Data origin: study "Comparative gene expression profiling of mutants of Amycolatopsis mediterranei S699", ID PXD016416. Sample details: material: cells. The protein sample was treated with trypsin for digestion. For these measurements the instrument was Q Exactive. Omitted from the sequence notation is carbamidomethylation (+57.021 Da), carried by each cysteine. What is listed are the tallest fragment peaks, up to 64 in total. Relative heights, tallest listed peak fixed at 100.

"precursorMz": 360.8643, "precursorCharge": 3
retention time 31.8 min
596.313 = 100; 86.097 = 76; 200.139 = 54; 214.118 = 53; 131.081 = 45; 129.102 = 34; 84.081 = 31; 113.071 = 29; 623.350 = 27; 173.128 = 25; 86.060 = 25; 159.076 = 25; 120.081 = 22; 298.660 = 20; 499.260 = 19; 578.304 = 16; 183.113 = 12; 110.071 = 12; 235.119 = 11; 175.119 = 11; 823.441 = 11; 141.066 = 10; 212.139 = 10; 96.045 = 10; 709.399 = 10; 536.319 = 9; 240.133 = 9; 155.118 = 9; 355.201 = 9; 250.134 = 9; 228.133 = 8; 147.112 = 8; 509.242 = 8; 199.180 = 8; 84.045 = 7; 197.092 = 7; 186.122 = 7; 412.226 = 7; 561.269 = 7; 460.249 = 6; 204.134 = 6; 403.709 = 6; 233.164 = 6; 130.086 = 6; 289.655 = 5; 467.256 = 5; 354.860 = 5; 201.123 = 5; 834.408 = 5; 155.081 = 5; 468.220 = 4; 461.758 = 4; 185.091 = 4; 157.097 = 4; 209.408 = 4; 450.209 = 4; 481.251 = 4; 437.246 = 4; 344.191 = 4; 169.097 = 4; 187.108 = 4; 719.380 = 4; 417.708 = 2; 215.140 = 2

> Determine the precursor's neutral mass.
By the relation M = (m/z − 1.00728) × 3, M is 1079.571 Da.

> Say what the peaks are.
* 147.112 = y1 +K
* 204.134 = y2 +G
* 499.260 = y5 +HGT
* 250.134 = y5++
* 596.313 = y6 +P
* 298.660 = y6++
* 709.399 = y7 +L
* 355.201 = y7++
* 823.441 = y8 +N
* 412.226 = y8++
* 461.758 = y9++ +V
* 159.076 = b2 +GT
* 719.380 = b7
* 129.102 = y1-H2O
* 130.086 = y1-NH3
* 186.122 = y2-H2O
* 187.108 = y2-NH3
* 344.191 = y4-H2O
* 481.251 = y5-H2O
* 578.304 = y6-H2O
* 289.655 = y6-H2O++
* 403.709 = y8-NH3++
* 141.066 = b2-H2O
* 240.133 = b3-H2O
* 467.256 = b5-H2O
* 131.081 = a2
* 354.860 = precursor-H2O+++
* 173.128 = int(TV-CO)
* 183.113 = int(TV-H2O)
* 200.139 = int(NL-CO)
* 201.123 = int(TV)
* 214.118 = int(VN)
* 228.133 = int(NL)
* 235.119 = int(PH)
* 450.209 = int(PHGTG)
* 84.081 = imm(K-NH3)
* 86.097 = imm(L/I)
* 110.071 = imm(H)

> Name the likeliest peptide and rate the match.
1) GTVNLPHGTGK (99%)

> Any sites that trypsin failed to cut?
It has none.

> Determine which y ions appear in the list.
y1, y2, y5, y6, y7, y8 and y9.

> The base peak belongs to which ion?
You are looking at y6 at m/z 596.313, which corresponds to the last 6 residues (PHGTGK), charge 1+.